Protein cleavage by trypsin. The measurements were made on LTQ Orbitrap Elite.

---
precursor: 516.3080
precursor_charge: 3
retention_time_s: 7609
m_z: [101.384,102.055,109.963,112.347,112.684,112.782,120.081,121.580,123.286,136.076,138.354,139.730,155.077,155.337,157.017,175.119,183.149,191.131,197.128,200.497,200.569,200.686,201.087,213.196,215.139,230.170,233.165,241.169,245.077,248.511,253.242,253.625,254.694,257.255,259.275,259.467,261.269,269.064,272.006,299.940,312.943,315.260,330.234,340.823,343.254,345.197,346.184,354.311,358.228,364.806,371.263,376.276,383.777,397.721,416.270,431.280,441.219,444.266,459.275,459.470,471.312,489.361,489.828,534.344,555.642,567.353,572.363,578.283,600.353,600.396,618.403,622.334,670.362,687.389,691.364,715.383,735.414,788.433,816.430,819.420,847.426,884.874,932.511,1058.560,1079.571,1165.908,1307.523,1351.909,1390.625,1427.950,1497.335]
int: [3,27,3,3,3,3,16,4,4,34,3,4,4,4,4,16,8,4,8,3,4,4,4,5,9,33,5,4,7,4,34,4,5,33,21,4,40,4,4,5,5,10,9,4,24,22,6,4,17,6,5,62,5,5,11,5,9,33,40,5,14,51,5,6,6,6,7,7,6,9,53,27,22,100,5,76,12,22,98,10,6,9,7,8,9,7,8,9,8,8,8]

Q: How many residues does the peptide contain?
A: The peptide is 9 residues long.

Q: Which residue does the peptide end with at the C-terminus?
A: Lysine (K).

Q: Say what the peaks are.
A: 376.276 is y1; 489.361 is y2; 618.403 is y3; 358.228 is b1; 459.275 is b2; 572.363 is b3; 687.389 is b4; 816.430 is b5; 1058.560 is b7; 600.396 is y3-H2O; 670.362 is b4-NH3; 330.234 is a1; 431.280 is a2; 788.433 is a5; 102.055 is imm E; 230.170 is intact tag

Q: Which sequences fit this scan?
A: (tmt)-QTLDEIEIK(tmt) - 99%
Looks chimeric with: (tmt)-DVPEAEIFLQLHHER, charge 4, m/z 516.28; its peaks: 175.119 is y1; 441.219 is y3; 444.266 is b2; 578.283 is y4; 691.364 is y5; 819.420 is y6; 932.511 is y7; 1079.571 is y8